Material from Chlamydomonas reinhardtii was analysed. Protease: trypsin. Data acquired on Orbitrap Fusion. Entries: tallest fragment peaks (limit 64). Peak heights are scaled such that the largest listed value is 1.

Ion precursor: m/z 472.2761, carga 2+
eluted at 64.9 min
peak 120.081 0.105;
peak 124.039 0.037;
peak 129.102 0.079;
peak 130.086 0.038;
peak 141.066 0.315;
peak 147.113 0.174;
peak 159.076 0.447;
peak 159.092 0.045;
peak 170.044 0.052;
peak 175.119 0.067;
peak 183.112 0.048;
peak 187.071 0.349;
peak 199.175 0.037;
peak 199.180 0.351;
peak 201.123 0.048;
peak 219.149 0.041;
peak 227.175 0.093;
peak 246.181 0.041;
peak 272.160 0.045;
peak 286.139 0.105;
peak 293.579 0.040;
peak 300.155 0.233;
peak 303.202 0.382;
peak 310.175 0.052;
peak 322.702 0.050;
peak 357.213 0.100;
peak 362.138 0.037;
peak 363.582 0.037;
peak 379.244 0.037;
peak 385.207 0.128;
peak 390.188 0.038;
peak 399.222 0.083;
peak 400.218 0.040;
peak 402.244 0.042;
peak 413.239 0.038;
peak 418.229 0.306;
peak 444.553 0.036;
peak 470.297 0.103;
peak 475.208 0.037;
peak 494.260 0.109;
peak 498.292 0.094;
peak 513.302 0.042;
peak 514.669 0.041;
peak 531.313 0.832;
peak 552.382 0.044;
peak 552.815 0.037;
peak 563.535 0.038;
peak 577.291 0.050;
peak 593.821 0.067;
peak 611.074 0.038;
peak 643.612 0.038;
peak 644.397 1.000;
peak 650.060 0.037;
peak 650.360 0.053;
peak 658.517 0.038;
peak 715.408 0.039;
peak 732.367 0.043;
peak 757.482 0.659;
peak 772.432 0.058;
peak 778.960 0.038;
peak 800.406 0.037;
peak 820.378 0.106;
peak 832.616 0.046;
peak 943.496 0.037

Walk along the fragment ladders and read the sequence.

Precursor: m/z 472.2761; charge: 2+; neutral mass: 942.538 Da.

y ladder as read from the C-terminus, with water plus a proton (19.018) as the base:
y1 147.113: +128.095 = K
y2 246.181: +99.068 = V
y3 303.202: +57.021 = G
y4 418.229: +115.027 = D
y5 531.313: +113.084 = L/I
y6 644.397: +113.084 = L/I
y7 757.482: +113.085 = L/I
Delta mass, final y ion to intact peptide (MH+): 186.06 = a gap (could be W, or A + D, or E + G, in either order)

b ions: N-terminus first, starting mass one proton (1.007):
b ion 187.071: +186.064 = a gap (could be W, or A + D, or E + G, in either order)
b ion 300.155: +113.084 = L/I
b ion 413.239: +113.084 = L/I

These singly charged ions give only part of the sequence: [186.064]LLLDGVK. Mass does not tell L from I, so L stands for either.

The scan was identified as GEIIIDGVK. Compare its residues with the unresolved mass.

186.064: GE, 186.064 by calculation
Its calculated mass is 942.539 Da, and the precursor gives 942.538.

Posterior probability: 0.99
Annotation:
147.113: y1
246.181: y2
303.202: y3
418.229: y4
531.313: y5
644.397: y6
322.702: y6++
757.482: y7
379.244: y7++
187.071: b2
300.155: b3
413.239: b4
129.102: y1-H2O
130.086: y1-NH3
400.218: y4-H2O
513.302: y5-H2O
159.076: a2
272.160: a3
199.180: II-CO internal
227.175: II internal
286.139: IDG internal
385.207: IDGV internal
399.222: IIDG internal